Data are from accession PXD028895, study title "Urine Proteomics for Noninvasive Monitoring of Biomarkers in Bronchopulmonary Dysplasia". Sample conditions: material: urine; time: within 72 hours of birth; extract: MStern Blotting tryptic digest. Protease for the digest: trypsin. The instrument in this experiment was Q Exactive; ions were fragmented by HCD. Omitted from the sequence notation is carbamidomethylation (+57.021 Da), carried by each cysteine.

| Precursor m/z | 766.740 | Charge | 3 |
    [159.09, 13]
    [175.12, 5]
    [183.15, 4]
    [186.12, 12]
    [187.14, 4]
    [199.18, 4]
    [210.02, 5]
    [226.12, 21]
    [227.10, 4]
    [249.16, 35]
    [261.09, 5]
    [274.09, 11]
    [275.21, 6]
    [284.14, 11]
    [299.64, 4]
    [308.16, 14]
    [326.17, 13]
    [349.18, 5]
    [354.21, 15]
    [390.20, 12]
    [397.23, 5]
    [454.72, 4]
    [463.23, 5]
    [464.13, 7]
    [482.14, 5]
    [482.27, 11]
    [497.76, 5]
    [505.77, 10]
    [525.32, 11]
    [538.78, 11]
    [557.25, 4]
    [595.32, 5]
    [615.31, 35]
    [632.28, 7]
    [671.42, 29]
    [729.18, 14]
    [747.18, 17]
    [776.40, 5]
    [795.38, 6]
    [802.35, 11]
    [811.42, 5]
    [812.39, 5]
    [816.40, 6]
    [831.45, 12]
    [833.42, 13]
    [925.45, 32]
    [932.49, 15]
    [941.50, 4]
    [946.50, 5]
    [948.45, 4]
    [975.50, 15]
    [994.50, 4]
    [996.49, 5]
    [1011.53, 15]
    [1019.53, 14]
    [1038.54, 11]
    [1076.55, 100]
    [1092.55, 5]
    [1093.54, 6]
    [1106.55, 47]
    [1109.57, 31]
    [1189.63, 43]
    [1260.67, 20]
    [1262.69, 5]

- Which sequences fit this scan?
  IYGKWYNLAIGSTCPWLKK
Conf.: firm

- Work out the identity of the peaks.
  159.09 immonium W | 186.12 internal GK | 249.16 a2 | 275.21 y2 | 284.14 internal PW | 349.18 internal YGK | 454.72 b7-NH3^2 | 463.23 b7^2 | 525.32 internal PWLK | 538.78 y9^2 | 557.25 internal CPWL | 595.32 y10^2 | 671.42 y5 | 811.42 b6 | 831.45 y6 | 925.45 b7 | 932.49 y7 | 1011.53 y17^2 | 1019.53 y8 | 1038.54 b8 | 1076.55 y9 | 1092.55 b9-NH3 | 1109.57 b9 | 1189.63 y10 | 1260.67 y11

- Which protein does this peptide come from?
  Protein AMBP (AMBP, P02760), residues 40 to 58.

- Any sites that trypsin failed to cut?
  2, C-terminal to K4 and K18.

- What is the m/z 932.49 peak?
  Peak at m/z 932.49, assigned y7: the last 7 residues (TCPWLKK), charge 1+.

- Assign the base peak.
  m/z 1076.55 is due to y9, that is, the last 9 residues (GSTCPWLKK), charge 1+.